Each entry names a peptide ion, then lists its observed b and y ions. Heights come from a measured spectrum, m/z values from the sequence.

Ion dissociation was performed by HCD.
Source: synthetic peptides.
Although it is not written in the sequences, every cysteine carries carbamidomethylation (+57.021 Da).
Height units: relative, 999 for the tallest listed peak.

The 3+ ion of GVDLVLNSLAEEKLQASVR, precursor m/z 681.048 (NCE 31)
	157.097 -> 470 "b2"
	175.119 -> 160 "y1"
	272.124 -> 869 "b3"
	274.187 -> 100 "y2"
	361.219 -> 300 "y3"
	385.208 -> 500 "b4"
	432.257 -> 440 "y4"
	484.277 -> 240 "b5"
	560.315 -> 500 "y5"
	597.361 -> 60 "b6"
	665.870 -> 50 "y12++"
	673.399 -> 490 "y6"
	722.891 -> 699 "y13++"
	779.433 -> 999 "y14++"
	828.968 -> 599 "y15++"
	934.012 -> 60 "b18++"
	943.023 -> 390 "y17++"
	1444.775 -> 120 "y13"

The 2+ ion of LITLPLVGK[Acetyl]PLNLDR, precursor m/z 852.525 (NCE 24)
	175.119 -> 20 "y1"
	227.175 -> 110 "b2"
	290.146 -> 20 "y2"
	328.223 -> 350 "b3"
	403.230 -> 20 "y3"
	441.307 -> 110 "b4"
	517.273 -> 20 "y4"
	538.360 -> 30 "b5"
	632.375 -> 779 "y11++"
	651.444 -> 30 "b6"
	688.917 -> 170 "y12++"
	727.410 -> 320 "y6"
	739.440 -> 60 "y13++"
	750.512 -> 60 "b7"
	807.534 -> 10 "b8"
	897.515 -> 80 "y7"
	954.537 -> 480 "y8"
	977.639 -> 60 "b9"
	1053.605 -> 120 "y9"
	1166.689 -> 40 "y10"
	1263.742 -> 999 "y11"
	1376.826 -> 30 "y12"
	1477.874 -> 50 "y13"

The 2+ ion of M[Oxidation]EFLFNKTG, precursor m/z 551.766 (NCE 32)
	177.087 -> 310 "y2"
	277.085 -> 829 "b2"
	305.182 -> 370 "y3"
	419.225 -> 300 "y4"
	424.154 -> 999 "b3"
	514.250 -> 30 "b8++"
	537.238 -> 160 "b4"
	566.293 -> 480 "y5"
	679.377 -> 290 "y6"
	684.306 -> 50 "b5"
	826.446 -> 280 "y7"
	955.488 -> 50 "y8"

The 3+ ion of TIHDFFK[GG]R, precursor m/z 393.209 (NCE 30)
	175.119 -> 999 "y1"
	215.139 -> 260 "b2"
	234.116 -> 180 "b4++"
	352.198 -> 450 "b3"
	417.257 -> 749 "y2"
	467.225 -> 719 "b4"
	482.243 -> 909 "y6++"
	538.785 -> 60 "y7++"
	564.325 -> 460 "y3"
	614.293 -> 280 "b5"
	711.394 -> 509 "y4"
	761.362 -> 50 "b6"
	826.421 -> 729 "y5"

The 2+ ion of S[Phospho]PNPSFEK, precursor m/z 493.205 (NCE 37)
	147.113 -> 240 "y1"
	265.058 -> 70 "b2"
	276.155 -> 120 "y2"
	304.158 -> 90 "y5++"
	379.101 -> 20 "b3"
	409.706 -> 50 "y7++"
	423.224 -> 190 "y3"
	510.256 -> 200 "y4"
	607.309 -> 999 "y5"
	721.352 -> 140 "y6"
	818.404 -> 40 "y7"

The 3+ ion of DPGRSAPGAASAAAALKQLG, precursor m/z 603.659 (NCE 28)
	189.123 -> 250 "y2"
	317.182 -> 90 "y3"
	369.680 -> 20 "b8++"
	386.240 -> 20 "y8++"
	405.199 -> 330 "b9++"
	440.717 -> 430 "b10++"
	445.277 -> 280 "y4"
	484.233 -> 340 "b11++"
	519.752 -> 420 "b12++"
	555.270 -> 609 "b13++"
	558.361 -> 290 "y5"
	584.279 -> 160 "b6"
	590.789 -> 460 "b14++"
	626.307 -> 400 "b15++"
	629.398 -> 370 "y6"
	682.849 -> 210 "b16++"
	700.435 -> 410 "y7"
	738.353 -> 50 "b8"
	746.897 -> 210 "b17++"
	771.472 -> 300 "y8"
	809.390 -> 160 "b9"
	810.926 -> 999 "b18++"
	842.509 -> 80 "y9"
	880.427 -> 160 "b10"
	929.541 -> 60 "y10"
	967.459 -> 60 "b11"
	1038.496 -> 40 "b12"
	1109.533 -> 30 "b13"
	1251.608 -> 30 "b15"
	1364.692 -> 30 "b16"